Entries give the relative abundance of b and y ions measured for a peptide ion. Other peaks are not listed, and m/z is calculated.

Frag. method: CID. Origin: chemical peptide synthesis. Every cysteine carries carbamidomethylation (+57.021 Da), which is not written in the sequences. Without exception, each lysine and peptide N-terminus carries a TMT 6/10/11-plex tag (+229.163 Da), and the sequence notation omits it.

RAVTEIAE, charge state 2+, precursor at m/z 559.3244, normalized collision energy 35
219.098, 8.0 y2;
329.216, 5.0 b4(2+);
386.271, 3.0 b1;
393.737, 90.0 b5(2+);
450.279, 69.0 b6(2+);
457.308, 2.0 b2;
485.798, 100.0 b7(2+);
657.424, 2.0 b4;
786.467, 21.0 b5;
899.551, 18.0 b6;
970.588, 8.0 b7

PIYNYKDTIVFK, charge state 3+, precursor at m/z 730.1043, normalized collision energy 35
376.276, 22.0 y1;
440.307, 11.0 b2;
523.344, 31.0 y2;
603.370, 7.0 b3;
619.371, 17.0 b6(2+);
622.413, 32.0 y3;
654.918, 10.0 y7(2+);
676.884, 100.0 b7(2+);
717.413, 6.0 b4;
735.497, 10.0 y4;
736.450, 8.0 y8(2+);
783.950, 50.0 b9(2+);
793.471, 11.0 y9(2+);
833.484, 26.0 b10(2+);
836.544, 56.0 y5;
875.003, 20.0 y10(2+);
880.477, 5.0 b5;
907.019, 17.0 b11(2+);
931.545, 6.0 y11(2+);
951.571, 12.0 y6;
1308.829, 1.0 y7;
1352.761, 3.0 b7;
1566.893, 1.0 b9;
1665.962, 1.0 b10

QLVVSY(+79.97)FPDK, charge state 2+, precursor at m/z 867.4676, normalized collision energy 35
358.229, 44.0 b1;
376.276, 96.0 y1;
471.313, 60.0 b2;
491.303, 4.0 y2;
570.381, 100.0 b3;
588.355, 46.0 y3;
669.450, 68.0 b4;
735.424, 31.0 y4;
756.482, 19.0 b5;
978.453, 15.0 y5;
999.511, 12.0 b6;
1065.486, 62.0 y6;
1146.580, 40.0 b7;
1164.554, 74.0 y7;
1243.633, 2.0 b8;
1263.622, 31.0 y8;
1358.660, 74.0 b9;
1376.706, 22.0 y9

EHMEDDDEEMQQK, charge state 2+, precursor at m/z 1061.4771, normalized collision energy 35
359.213, 22.0 b1;
376.276, 15.0 y1;
496.272, 24.0 b2;
504.334, 16.0 y2;
551.221, 2.0 b7(2+);
615.743, 9.0 b8(2+);
627.312, 21.0 b3;
632.393, 17.0 y3;
680.264, 2.0 b9(2+);
745.784, 1.0 b10(2+);
748.325, 3.0 y10(2+);
756.355, 32.0 b4;
763.433, 37.0 y4;
871.382, 100.0 b5;
873.843, 10.0 b12(2+);
882.374, 31.0 y12(2+);
892.476, 28.0 y5;
986.409, 87.0 b6;
1021.519, 89.0 y6;
1101.436, 86.0 b7;
1136.546, 77.0 y7;
1230.478, 20.0 b8;
1251.572, 82.0 y8;
1359.521, 25.0 b9;
1366.599, 29.0 y9;
1490.561, 13.0 b10;
1495.642, 25.0 y10;
1618.620, 15.0 b11;
1626.682, 20.0 y11;
1746.678, 14.0 b12;
1763.741, 24.0 y12

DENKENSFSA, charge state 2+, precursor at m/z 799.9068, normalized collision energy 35
345.197, 36.0 b1;
474.240, 25.0 b2;
537.795, 62.0 b5(2+);
588.283, 11.0 b3;
594.817, 60.0 b6(2+);
638.333, 81.0 b7(2+);
711.867, 100.0 b8(2+);
755.383, 75.0 b9(2+);
945.541, 8.0 b4;
1011.531, 11.0 y7;
1074.583, 11.0 b5;
1125.574, 26.0 y8;
1188.626, 6.0 b6;
1254.616, 28.0 y9;
1275.658, 2.0 b7;
1422.727, 2.0 b8

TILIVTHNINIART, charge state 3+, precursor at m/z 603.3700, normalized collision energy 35
230.648, 48.7 y4(2+);
276.167, 2.6 y2;
331.218, 61.5 b1;
344.211, 2.6 y6(2+);
347.204, 10.3 y3;
444.302, 56.4 b2;
460.288, 12.8 y4;
469.762, 59.0 y8(2+);
504.326, 38.5 b7(2+);
520.286, 20.5 y9(2+);
557.386, 59.0 b3;
561.348, 94.9 b8(2+);
569.820, 61.5 y10(2+);
574.331, 64.1 y5;
617.890, 23.1 b9(2+);
626.362, 2.6 y11(2+);
670.470, 79.5 b4;
674.911, 28.2 b10(2+);
682.904, 2.6 y12(2+);
687.415, 61.5 y6;
731.453, 20.5 b11(2+);
739.446, 2.6 y13(2+);
766.972, 12.8 b12(2+);
769.539, 59.0 b5;
801.458, 100.0 y7;
845.022, 5.1 b13(2+);
870.586, 56.4 b6;
938.517, 25.6 y8;
1007.645, 2.6 b7;
1039.564, 12.8 y9

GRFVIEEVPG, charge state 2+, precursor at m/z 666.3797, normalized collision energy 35
466.282, 7.0 b6(2+);
523.287, 1.0 y9(2+);
530.803, 59.0 b7(2+);
580.337, 100.0 b8(2+);
628.864, 11.0 b9(2+);
802.514, 1.0 b5;
931.556, 1.0 b6;
1060.599, 7.0 b7;
1159.667, 22.0 b8

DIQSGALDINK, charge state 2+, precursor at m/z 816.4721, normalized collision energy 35
345.197, 28.0 b1;
376.276, 14.0 y1;
458.281, 17.0 b2;
490.319, 21.0 y2;
586.340, 29.0 b3;
587.835, 3.0 y9(2+);
603.403, 100.0 y3;
673.372, 15.0 b4;
718.430, 25.0 y4;
730.393, 10.0 b5;
801.430, 23.0 b6;
831.514, 16.0 y5;
902.551, 9.0 y6;
914.514, 18.0 b7;
959.572, 20.0 y7;
1029.541, 94.0 b8;
1046.604, 32.0 y8;
1142.625, 14.0 b9;
1174.663, 13.0 y9;
1256.668, 13.0 b10;
1287.747, 19.0 y10

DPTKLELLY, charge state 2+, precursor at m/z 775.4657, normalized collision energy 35
345.197, 22.0 b1;
450.781, 5.0 b4(2+);
507.323, 8.0 b5(2+);
571.845, 66.0 b6(2+);
628.387, 92.0 b7(2+);
684.929, 100.0 b8(2+);
1007.634, 1.0 y6;
1013.640, 1.0 b5;
1142.682, 2.0 b6;
1205.734, 27.0 y8;
1255.766, 1.0 b7

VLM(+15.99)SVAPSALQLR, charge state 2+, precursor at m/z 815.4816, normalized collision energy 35
288.203, 4.0 y2;
329.239, 57.3 b1;
416.262, 4.0 y3;
442.323, 61.3 b2;
529.346, 8.0 y4;
589.358, 20.0 b3;
594.824, 4.0 y11(2+);
600.383, 8.0 y5;
676.390, 17.3 b4;
687.415, 4.0 y6;
775.459, 68.0 b5;
846.496, 74.7 b6;
855.505, 100.0 y8;
954.573, 33.3 y9;
1030.580, 4.0 b8;
1041.605, 80.0 y10;
1101.618, 9.3 b9;
1188.641, 32.0 y11;
1214.702, 9.3 b10;
1301.725, 45.3 y12;
1342.760, 9.3 b11;
1455.844, 10.7 b12

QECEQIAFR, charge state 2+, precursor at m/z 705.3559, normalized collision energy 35
322.187, 7.0 y2;
358.229, 45.0 b1;
393.224, 16.0 y3;
487.271, 67.0 b2;
506.309, 12.0 y4;
634.367, 73.0 y5;
647.302, 30.0 b3;
763.410, 13.0 y6;
776.345, 69.0 b4;
904.403, 100.0 b5;
923.440, 73.0 y7;
1017.487, 65.0 b6;
1052.483, 62.0 y8;
1088.524, 73.0 b7;
1235.593, 47.0 b8